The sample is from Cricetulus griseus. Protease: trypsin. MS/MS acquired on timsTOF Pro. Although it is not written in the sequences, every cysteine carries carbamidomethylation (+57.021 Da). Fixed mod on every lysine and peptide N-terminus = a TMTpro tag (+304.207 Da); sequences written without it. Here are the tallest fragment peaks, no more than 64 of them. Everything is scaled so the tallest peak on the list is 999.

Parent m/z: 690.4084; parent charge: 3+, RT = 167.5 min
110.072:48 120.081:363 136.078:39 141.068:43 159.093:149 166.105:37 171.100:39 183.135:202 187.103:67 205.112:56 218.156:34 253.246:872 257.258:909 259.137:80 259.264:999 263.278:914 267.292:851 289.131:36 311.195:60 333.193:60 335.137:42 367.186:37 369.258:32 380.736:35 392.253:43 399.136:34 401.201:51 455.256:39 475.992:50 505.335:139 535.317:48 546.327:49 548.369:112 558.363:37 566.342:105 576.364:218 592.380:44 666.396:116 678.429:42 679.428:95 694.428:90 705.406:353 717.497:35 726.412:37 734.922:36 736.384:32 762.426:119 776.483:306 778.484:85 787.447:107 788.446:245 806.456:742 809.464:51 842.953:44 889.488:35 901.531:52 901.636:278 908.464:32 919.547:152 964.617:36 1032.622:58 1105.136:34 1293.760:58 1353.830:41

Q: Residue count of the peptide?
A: Peptide length = 13 residues.

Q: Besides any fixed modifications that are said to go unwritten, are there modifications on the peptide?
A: No modification to report.

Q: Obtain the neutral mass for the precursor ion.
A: Result 2068.203 Da; calc: (m/z − 1.00728) × 3.

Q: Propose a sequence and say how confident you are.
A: SLAETILNFPLDK (confident)

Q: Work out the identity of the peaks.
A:
120.081 immonium F
392.253 b(1)+
505.335 b(2)+
548.369 a(3)+
558.363 b(3)-H2O+
566.342 y(2)+
576.364 b(3)+
679.428 y(3)+
705.406 b(4)+
776.483 y(4)+
788.446 b(5)-H2O+
806.456 b(5)+
901.531 b(6)-H2O+
919.547 b(6)+
1032.622 b(7)+
1293.760 b(9)+

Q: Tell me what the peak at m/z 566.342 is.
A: The ion at m/z 566.342 is y(2)+, corresponding to the last 2 residues (DK), charge 1+.

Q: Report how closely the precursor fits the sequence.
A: theoretical_mz=690.4095; error=-1.5 ppm.